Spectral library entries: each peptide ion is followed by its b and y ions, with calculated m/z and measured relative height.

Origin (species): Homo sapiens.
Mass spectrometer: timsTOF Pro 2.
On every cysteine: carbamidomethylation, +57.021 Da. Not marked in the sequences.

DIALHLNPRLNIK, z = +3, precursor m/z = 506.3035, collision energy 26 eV
229.12 [2793] b2
300.16 [2264] b3
370.74 [3647] y6^2
413.24 [2588] b4
437.74 [3147] b8^2
484.31 [3853] y8^2
487.32 [1824] y4
515.79 [3999] b9^2
550.30 [2118] b5
552.84 [10000] y9^2
572.34 [4883] b10^2
609.38 [2883] y10^2
643.42 [4058] y5
644.90 [5059] y11^2
663.38 [4324] b6
685.90 [3000] b12^2
740.48 [4119] y6
854.52 [2294] y7
967.60 [2646] y8

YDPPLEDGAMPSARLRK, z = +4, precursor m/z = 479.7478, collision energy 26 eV
279.10 [1602] b2
365.74 [1959] y6^2
376.15 [2454] b3
414.26 [8350] y7^2
473.20 [5146] b4
479.78 [6270] y8^2
515.30 [2231] y9^2
543.81 [9219] y10^2
586.29 [3254] b5
601.33 [10000] y11^2
665.85 [3374] y12^2
715.33 [1636] b6
722.39 [2249] y13^2
730.47 [869] y6
770.92 [2079] y14^2
827.52 [1158] y7
887.38 [971] b8
958.42 [511] b9
958.56 [1278] y8

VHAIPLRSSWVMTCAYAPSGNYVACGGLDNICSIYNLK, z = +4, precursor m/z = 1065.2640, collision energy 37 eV
237.13 [6484] b2
260.20 [2605] y2
374.24 [5332] y3
421.26 [3274] b4
449.23 [7515] y7^2
537.30 [7695] y4
562.79 [6182] y9^2
623.86 [5938] b11^2
676.85 [10000] y11^2
689.38 [4727] b12^2
733.87 [5093] y13^2
737.42 [4788] y6
739.90 [5938] b13^2
819.92 [7881] b14^2
849.40 [1879] y15^2
855.43 [4910] b15^2
897.45 [6362] y7
936.97 [4788] b16^2
972.48 [8364] b17^2
1010.53 [4910] y8
1064.53 [1212] b19^2
1066.00 [4666] y19^2
1093.04 [5698] b20^2
1150.06 [4971] b21^2
1158.04 [6729] y21^2
1231.59 [1515] b22^2
1239.60 [2788] y10
1275.09 [4546] y23^2
1281.12 [7637] b23^2
1316.64 [5396] b24^2
1352.69 [4060] y11
1390.63 [6665] y25^2
1396.66 [5635] b25^2
1425.17 [4243] b26^2
1453.68 [2788] b27^2
1466.73 [3757] y13
1556.21 [545] y28^2
1626.76 [3577] y14

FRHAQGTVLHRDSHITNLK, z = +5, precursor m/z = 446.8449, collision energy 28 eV
256.64 [6304] b4^2
260.20 [8179] y2
304.18 [5571] b2
349.18 [8594] b6^2
374.24 [4324] y3
399.70 [7241] b7^2
441.24 [7241] b3
475.29 [9009] y4
505.78 [7031] b9^2
512.27 [10000] b4
588.37 [4426] y5
610.83 [6304] y10^2
667.37 [5522] y11^2
697.35 [2396] b6
709.87 [4375] b12^2
753.39 [9585] b13^2
767.43 [4531] y13^2
795.94 [3958] y14^2
798.40 [3750] b7
812.46 [2969] y7
821.92 [3438] b14^2
897.47 [4688] b8
1010.55 [5884] b9
1220.65 [2396] y10

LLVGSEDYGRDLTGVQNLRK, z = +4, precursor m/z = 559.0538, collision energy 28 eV
227.18 [3660] b2
303.21 [4453] y2
326.24 [2529] b3
379.24 [5771] y6^2
407.75 [7285] y7^2
416.30 [4792] y3
458.27 [5020] y8^2
530.34 [7622] y4
658.40 [6416] y5
678.89 [8682] y12^2
757.47 [1887] y6
760.42 [5132] y13^2
814.49 [3850] y7
817.93 [6641] y14^2
882.46 [3547] y15^2
915.54 [2605] y8
925.97 [3245] y16^2
954.48 [10000] y17^2
1004.02 [3547] y18^2
1028.62 [3320] y9
1143.65 [2905] y10
1205.58 [1057] b11

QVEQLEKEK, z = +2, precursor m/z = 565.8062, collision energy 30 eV
357.18 [9824] b3
404.25 [9736] y3
533.29 [7632] y4
646.38 [6313] y5
774.44 [8247] y6
855.46 [10000] b7
903.48 [5264] y7
984.50 [4736] b8
1002.55 [3948] y8